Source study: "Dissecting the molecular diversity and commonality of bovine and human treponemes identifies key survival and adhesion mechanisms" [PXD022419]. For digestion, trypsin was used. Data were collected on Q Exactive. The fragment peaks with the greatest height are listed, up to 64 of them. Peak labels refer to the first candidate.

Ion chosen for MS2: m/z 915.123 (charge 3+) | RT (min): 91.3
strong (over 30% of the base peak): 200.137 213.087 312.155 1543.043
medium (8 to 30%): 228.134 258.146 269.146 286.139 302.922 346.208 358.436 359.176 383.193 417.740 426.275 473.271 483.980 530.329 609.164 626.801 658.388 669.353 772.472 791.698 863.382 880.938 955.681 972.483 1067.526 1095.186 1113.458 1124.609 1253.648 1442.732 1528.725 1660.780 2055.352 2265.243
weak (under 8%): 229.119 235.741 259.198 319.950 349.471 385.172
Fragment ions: 200.14 is a2; 228.13 is b2; 258.15 is y2-NH3; 286.14 is int(DVA); 312.16 is int(PDV); 346.21 is y3; 383.19 is int(PDVA); 530.33 is y5; 658.39 is y7; 1067.53 is y20++; 1124.61 is y11; 1253.65 is y12
Best hit: NIPDVAFDIVMSGMEHSEIGAALAQK
Probability correct: 90%
Close rivals: none
Monoisotopic mass: 2742.3357 Da; Explained intensity: 40%; Precursor neutral mass: 2742.347 Da